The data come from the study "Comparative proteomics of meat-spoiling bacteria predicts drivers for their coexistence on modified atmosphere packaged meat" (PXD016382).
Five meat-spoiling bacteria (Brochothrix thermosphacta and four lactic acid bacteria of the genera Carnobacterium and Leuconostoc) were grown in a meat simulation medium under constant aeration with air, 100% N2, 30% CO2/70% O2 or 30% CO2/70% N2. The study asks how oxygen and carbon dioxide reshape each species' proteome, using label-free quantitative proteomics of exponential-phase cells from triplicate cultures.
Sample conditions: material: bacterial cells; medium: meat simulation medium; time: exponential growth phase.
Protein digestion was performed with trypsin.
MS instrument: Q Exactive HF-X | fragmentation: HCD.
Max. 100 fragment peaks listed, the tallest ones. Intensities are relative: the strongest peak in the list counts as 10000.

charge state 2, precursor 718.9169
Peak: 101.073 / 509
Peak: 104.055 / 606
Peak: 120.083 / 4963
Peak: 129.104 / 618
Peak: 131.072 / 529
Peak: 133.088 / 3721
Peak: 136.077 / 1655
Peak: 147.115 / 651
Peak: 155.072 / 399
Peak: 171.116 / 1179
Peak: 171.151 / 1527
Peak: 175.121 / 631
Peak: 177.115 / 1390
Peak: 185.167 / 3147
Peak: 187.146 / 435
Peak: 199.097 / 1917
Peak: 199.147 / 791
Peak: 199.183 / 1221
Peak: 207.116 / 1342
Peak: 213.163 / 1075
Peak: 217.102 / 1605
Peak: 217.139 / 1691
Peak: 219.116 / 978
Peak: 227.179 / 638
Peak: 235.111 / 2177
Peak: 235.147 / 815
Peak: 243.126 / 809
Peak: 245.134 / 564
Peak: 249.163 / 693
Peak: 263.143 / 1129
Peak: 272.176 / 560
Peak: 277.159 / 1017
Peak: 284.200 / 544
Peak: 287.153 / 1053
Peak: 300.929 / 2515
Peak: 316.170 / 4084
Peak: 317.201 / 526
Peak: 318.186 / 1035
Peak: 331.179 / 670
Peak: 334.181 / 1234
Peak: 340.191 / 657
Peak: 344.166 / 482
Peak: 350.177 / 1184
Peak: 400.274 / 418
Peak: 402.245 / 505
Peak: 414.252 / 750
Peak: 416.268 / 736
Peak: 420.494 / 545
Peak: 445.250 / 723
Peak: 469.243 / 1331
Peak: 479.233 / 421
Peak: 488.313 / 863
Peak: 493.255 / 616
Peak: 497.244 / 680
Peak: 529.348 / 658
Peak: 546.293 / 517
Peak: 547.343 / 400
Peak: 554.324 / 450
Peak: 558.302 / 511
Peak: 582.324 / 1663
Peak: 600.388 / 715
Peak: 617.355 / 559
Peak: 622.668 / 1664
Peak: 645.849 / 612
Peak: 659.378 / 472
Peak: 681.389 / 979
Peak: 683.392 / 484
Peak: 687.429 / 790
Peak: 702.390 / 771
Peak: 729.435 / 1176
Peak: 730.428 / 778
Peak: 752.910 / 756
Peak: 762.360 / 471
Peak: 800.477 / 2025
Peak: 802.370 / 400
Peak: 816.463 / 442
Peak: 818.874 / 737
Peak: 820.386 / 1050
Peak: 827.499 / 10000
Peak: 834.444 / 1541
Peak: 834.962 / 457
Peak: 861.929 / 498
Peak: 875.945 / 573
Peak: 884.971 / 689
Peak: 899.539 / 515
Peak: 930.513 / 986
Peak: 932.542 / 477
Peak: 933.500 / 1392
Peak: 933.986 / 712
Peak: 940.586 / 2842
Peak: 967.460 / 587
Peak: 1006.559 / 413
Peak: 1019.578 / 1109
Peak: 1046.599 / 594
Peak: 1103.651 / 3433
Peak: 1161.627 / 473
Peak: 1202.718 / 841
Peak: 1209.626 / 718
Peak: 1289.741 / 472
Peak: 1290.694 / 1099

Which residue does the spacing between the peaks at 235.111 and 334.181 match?
Subtraction gives 99.070, which matches the residue mass of valine (V) (99.068).

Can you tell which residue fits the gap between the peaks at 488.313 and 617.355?
The two peaks differ by 129.042; this matches glutamate (E), residue mass 129.043.

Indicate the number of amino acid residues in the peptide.
Its length is 12 residues.

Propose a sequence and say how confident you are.
FSVYLPLEELVK
Posterior probability: 99%

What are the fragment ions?
120.083,F immonium
129.104,y1-H2O+
136.077,Y immonium
147.115,y1+
207.116,a2+
217.102,b2-H2O+
235.111,b2+
316.170,b3-H2O+
334.181,b3+
340.191,int PLE
350.177,int SVY
414.252,y7++
479.233,b4-H2O+
488.313,y4+
497.244,b4+
582.324,int PLEEL
617.355,y5+
681.389,int PLEELV
730.428,y6+
827.499,y7+
940.586,y8+
1103.651,y9+
1202.718,y10+
1289.741,y11+
1290.694,b11+

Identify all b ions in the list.
b2, b3, b4 and b11.

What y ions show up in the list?
y1, y4, y5, y6, y7, y8, y9, y10 and y11.

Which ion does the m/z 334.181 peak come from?
The ion b3+ gives the peak at m/z 334.181; it corresponds to the first 3 residues (FSV), charge 1+.